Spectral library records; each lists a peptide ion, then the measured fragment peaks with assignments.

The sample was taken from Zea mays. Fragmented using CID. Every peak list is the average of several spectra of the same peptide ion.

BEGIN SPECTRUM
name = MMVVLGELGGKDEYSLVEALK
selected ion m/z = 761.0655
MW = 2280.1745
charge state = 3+
m=187.086 i=0.05
m=235.089 i=0.24 (a2)
m=263.083 i=0.37 (b2)
m=330.178 i=0.06 (int MVV)
m=362.150 i=0.48 (b3)
m=364.147 i=0.06
m=433.223 i=0.09 (a4)
m=443.261 i=0.07 (int MVVL)
m=460.270 i=0.09 (y4)
m=461.217 i=0.30 (b4)
m=463.216 i=0.05
m=475.233 i=0.10
m=546.305 i=0.08 (a5)
m=559.336 i=0.11 (y5)
m=574.300 i=0.20 (b5)
m=631.322 i=0.06 (b6)
m=672.419 i=0.08 (y6)
m=673.695 i=0.05 (y19³⁺)
m=676.349 i=0.07 (y12²⁺)
m=680.827 i=0.04
m=704.859 i=0.18 (y13²⁺)
m=745.053 i=0.05
m=755.715 i=0.05
m=759.451 i=0.20 (y7)
m=786.351 i=0.04
m=825.922 i=0.13 (y15²⁺)
m=845.429 i=0.05 (y16-H2O²⁺)
m=854.432 i=1.00 (y16²⁺)
m=902.470 i=0.03
m=910.973 i=0.89 (y17²⁺)
m=922.512 i=0.11 (y8)
m=960.507 i=0.89 (y18²⁺)
m=1001.536 i=0.03 (y19-NH3²⁺)
m=1010.041 i=0.98 (y19²⁺)
m=1051.554 i=0.04 (y9)
m=1075.560 i=0.26 (y20²⁺)
m=1166.579 i=0.06 (y10)
END SPECTRUM
Assignment confidence: near certain

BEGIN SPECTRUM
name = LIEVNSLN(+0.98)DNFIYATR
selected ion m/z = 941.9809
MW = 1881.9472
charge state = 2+
m=199.176 i=0.14 (a2)
m=227.171 i=0.17 (b2)
m=329.122 i=0.15
m=331.141 i=0.30
m=342.194 i=0.10 (int IEV)
m=347.199 i=0.28 (y3)
m=356.213 i=0.84 (b3)
m=409.212 i=0.27
m=427.285 i=0.22 (a4)
m=455.280 i=0.38 (b4)
m=460.162 i=0.13
m=462.177 i=0.36
m=476.193 i=0.13
m=508.284 i=0.16
m=510.260 i=0.72 (y4)
m=525.256 i=0.13
m=552.295 i=0.09 (b5-NH3)
m=569.322 i=0.31 (b5)
m=573.249 i=0.18
m=575.261 i=0.42
m=623.343 i=0.33 (y5)
m=637.324 i=0.34
m=637.379 i=0.13
m=638.339 i=0.24 (b6-H2O)
m=642.350 i=0.11
m=655.301 i=0.18
m=656.354 i=0.43 (b6)
m=662.296 i=0.17
m=714.829 i=0.21 (y12²⁺)
m=724.425 i=0.15
m=736.387 i=0.30
m=751.430 i=0.20 (b7-H2O)
m=752.416 i=0.29 (b7-NH3)
m=754.365 i=0.21
m=760.335 i=0.09
m=764.366 i=0.55 (y13²⁺)
m=769.434 i=0.26 (b7)
m=770.416 i=0.36 (y6)
m=811.384 i=0.09
m=820.385 i=0.22 (y14-NH3²⁺)
m=828.885 i=0.46 (y14²⁺)
m=858.393 i=0.20
m=863.362 i=0.11
m=884.455 i=0.39 (b8)
m=920.969 i=0.16
m=922.489 i=0.24
m=932.959 i=0.26 (p-H2O²⁺)
m=933.464 i=0.47 (p-NH3²⁺)
m=933.955 i=0.40 (p-NH3²⁺ isotope)
m=999.478 i=0.40 (b9)
m=1023.532 i=0.20
m=1110.568 i=0.17
m=1113.520 i=0.34 (b10)
m=1114.506 i=1.00 (y9)
m=1132.518 i=0.25
m=1227.588 i=0.27 (y10)
m=1231.589 i=0.20
m=1294.601 i=0.18
m=1311.643 i=0.42
m=1314.619 i=0.23 (y11)
m=1428.660 i=0.40 (y12)
m=1527.735 i=0.10 (y13)
END SPECTRUM
Assignment confidence: near certain

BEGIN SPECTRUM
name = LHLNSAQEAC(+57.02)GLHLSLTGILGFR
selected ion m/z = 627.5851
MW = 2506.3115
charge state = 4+
m=251.146 i=0.16 (b2)
m=421.245 i=0.08 (int GLHL)
m=478.270 i=0.14 (b4)
m=492.288 i=0.43 (y4)
m=607.283 i=0.17
m=607.345 i=0.24 (y11²⁺)
m=618.327 i=0.31 (b6-H2O)
m=636.338 i=0.49 (b6)
m=647.281 i=0.13
m=654.290 i=0.16
m=662.388 i=0.45 (y6)
m=663.369 i=0.25
m=664.307 i=1.00
m=678.341 i=0.21
m=692.397 i=0.18 (y13²⁺)
m=733.357 i=0.21
m=758.366 i=0.12
m=763.429 i=0.58 (y7)
m=764.408 i=0.47 (b7)
m=772.411 i=0.45 (y14²⁺)
m=777.391 i=0.74
m=807.937 i=0.34 (y15²⁺)
m=836.438 i=0.30 (p³⁺)
m=846.420 i=0.27
m=864.426 i=0.25 (b16-NH3²⁺)
m=872.949 i=0.56 (b16²⁺)
m=880.406 i=0.20
m=893.449 i=0.14 (b8)
m=928.975 i=0.18
m=936.481 i=0.35 (y17²⁺)
m=942.966 i=0.17 (b18-H2O²⁺)
m=951.969 i=0.10 (b18²⁺)
m=952.457 i=0.25
m=963.544 i=0.15 (y9)
m=975.480 i=0.32
m=993.480 i=0.43
m=1001.513 i=0.12
m=1002.491 i=0.06
m=1107.558 i=0.10
END SPECTRUM
Assignment confidence: near certain

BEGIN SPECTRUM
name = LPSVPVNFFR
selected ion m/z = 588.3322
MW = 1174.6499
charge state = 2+
m=266.144 i=0.05
m=280.161 i=0.04 (b3-H2O)
m=298.170 i=0.05 (b3)
m=351.233 i=0.03
m=369.242 i=0.04 (a4)
m=379.226 i=0.05 (b4-H2O)
m=390.207 i=0.05 (y6²⁺)
m=397.238 i=0.04 (b4)
m=531.782 i=0.19 (y9²⁺)
m=583.291 i=0.04 (y4)
m=591.326 i=0.02
m=682.359 i=0.07 (y5)
m=703.407 i=0.02
m=761.396 i=0.02
m=762.381 i=0.04 (y6-NH3)
m=779.408 i=1.00 (y6)
m=832.448 i=0.01
m=833.453 i=0.03
m=834.453 i=0.03
m=840.414 i=0.04
m=878.477 i=0.10 (y7)
m=945.531 i=0.02
m=946.532 i=0.04
m=947.536 i=0.05
m=965.508 i=0.31 (y8)
m=975.498 i=0.02
m=1062.559 i=0.09 (y9)
END SPECTRUM
Assignment confidence: near certain

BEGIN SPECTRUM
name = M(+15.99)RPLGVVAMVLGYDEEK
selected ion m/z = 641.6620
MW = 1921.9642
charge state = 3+
m=420.735 i=0.22 (b8²⁺)
m=486.254 i=0.15 (b9²⁺)
m=520.216 i=0.09 (y4)
m=535.787 i=0.10 (b10²⁺)
m=571.296 i=0.13 (b5)
m=670.360 i=0.44 (b6)
m=683.278 i=0.15 (y5)
m=740.299 i=1.00 (y6)
m=769.428 i=0.30 (b7)
m=832.907 i=0.10
m=840.464 i=0.57 (b8)
m=853.381 i=0.75 (y7)
m=943.505 i=0.07 (a9)
m=952.445 i=0.26 (y8)
m=971.507 i=0.39 (b9)
m=1070.574 i=0.13 (b10)
m=1083.489 i=0.15 (y9)
m=1154.533 i=0.08 (y10)
END SPECTRUM
Assignment confidence: near certain

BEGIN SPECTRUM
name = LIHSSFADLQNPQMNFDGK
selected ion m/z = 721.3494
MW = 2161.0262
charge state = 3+
m=319.153 i=0.09 (y3)
m=364.230 i=0.10 (b3)
m=436.209 i=0.09 (b8²⁺)
m=436.713 i=0.10 (b8²⁺ isotope)
m=466.224 i=0.09 (y4)
m=468.708 i=0.46 (y8²⁺)
m=478.755 i=0.08
m=492.756 i=0.15 (b9²⁺)
m=501.266 i=0.13
m=508.705 i=0.11
m=525.732 i=0.12 (y9²⁺)
m=542.785 i=0.08
m=556.781 i=0.14 (b10²⁺)
m=580.264 i=0.13 (y5)
m=582.262 i=0.06
m=590.254 i=0.07
m=591.292 i=0.07
m=605.288 i=0.15 (b11-NH3²⁺)
m=613.806 i=0.12 (b11²⁺)
m=614.800 i=0.06
m=640.979 i=0.06
m=645.252 i=0.09
m=657.361 i=0.03 (a6)
m=668.349 i=0.06
m=685.359 i=0.06 (b6)
m=709.998 i=0.10
m=710.323 i=0.11
m=711.305 i=0.21 (y6)
m=715.662 i=0.28 (p-NH3³⁺)
m=733.279 i=0.06 (int PQMNFD)
m=756.394 i=0.13 (b7)
m=792.379 i=0.04
m=839.361 i=0.17 (y7)
m=847.335 i=0.06
m=871.419 i=0.69 (b8)
m=888.442 i=0.03
m=920.405 i=0.06
m=936.414 i=1.00 (y8)
m=952.910 i=0.09
m=984.503 i=0.29 (b9)
m=1002.536 i=0.06
m=1033.431 i=0.05 (y9-NH3)
m=1050.458 i=0.35 (y9)
m=1094.557 i=0.03 (b10-H2O)
m=1112.563 i=0.22 (b10)
m=1161.487 i=0.05 (y10-NH3)
m=1226.614 i=0.09 (b11)
m=1227.599 i=0.05 (b11 isotope)
m=1228.611 i=0.06 (b11 2nd isotope)
END SPECTRUM
Assignment confidence: near certain